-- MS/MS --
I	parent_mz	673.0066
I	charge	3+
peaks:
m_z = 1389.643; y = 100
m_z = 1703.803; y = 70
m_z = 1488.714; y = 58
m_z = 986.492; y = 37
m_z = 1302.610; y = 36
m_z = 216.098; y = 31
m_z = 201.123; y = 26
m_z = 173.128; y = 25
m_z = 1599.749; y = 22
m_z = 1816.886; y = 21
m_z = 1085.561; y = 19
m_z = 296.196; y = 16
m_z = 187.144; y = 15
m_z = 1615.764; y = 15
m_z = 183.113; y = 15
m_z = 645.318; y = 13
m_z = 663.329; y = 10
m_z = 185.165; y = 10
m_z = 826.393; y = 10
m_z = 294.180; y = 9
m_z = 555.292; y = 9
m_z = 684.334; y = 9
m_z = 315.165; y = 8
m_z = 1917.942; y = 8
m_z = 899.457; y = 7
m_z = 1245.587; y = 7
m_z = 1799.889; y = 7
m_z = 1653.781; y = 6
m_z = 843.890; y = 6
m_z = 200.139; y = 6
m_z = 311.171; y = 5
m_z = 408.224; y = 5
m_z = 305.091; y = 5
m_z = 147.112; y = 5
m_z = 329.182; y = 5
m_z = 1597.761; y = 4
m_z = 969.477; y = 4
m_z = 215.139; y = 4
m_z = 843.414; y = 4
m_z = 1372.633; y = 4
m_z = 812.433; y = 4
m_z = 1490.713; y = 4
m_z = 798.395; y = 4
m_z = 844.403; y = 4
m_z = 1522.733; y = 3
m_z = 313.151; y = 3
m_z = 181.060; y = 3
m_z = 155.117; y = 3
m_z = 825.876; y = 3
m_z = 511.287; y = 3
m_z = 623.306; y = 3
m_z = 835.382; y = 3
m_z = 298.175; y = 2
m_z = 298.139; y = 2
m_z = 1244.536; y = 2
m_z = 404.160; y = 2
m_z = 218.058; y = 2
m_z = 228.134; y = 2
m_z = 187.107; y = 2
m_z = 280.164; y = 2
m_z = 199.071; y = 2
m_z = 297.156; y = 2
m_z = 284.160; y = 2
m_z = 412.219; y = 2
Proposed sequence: VTISQVSGC(+57.02)VSSKEFNFK
Chance of being right: 99%
Other contenders: none
Modifications: carbamidomethylation on C9 | Calculated monoisotopic mass: 2015.9986 Da | Error: -0.3 ppm | Matched intensity: 82% | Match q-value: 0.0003 | Protein match: SprC (sprC, A1E5U3)
Peak labels:
147.112  y1
173.128  a2
183.113  b2-H2O
187.107  int VS
187.144  int TI-CO
200.139  int QV-CO
201.123  b2
215.139  int TI
216.098  int SQ
218.058  int GC(+57.02)
228.134  int QV
294.180  y2
296.196  b3-H2O
297.156  int SQV-H2O
305.091  int SGC(+57.02)
311.171  int ISQ-H2O
315.165  int SQV
329.182  int ISQ
404.160  int VSGC(+57.02)
408.224  y3
511.287  b5-H2O
555.292  y4
623.306  y10^2+
684.334  y5
812.433  y6
843.890  y15-NH3^2+
899.457  y7
986.492  y8
1085.561  y9
1245.587  y10
1302.610  y11
1389.643  y12
1488.714  y13
1599.749  y14-NH3
1703.803  y15
1816.886  y16
1917.942  y17

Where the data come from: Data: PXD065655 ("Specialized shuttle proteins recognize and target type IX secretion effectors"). Taxonomy: Flavobacterium johnsoniae. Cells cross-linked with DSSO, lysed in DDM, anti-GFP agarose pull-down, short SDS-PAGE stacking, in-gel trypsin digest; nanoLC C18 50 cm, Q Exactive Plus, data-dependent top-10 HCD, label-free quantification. The sample: strain: CJ1827 (streptomycin-resistant derivative of ATCC 17061); material: cell lysate; medium: Casitone Yeast Extract (CYE); extract: anti-GFP co-immunoprecipitation after DSSO cross-linking. Proteolytic enzyme: trypsin. For these measurements the instrument was Q Exactive Plus. Processing: isotope clusters collapsed and converted to charge 1; other peaks left as measured.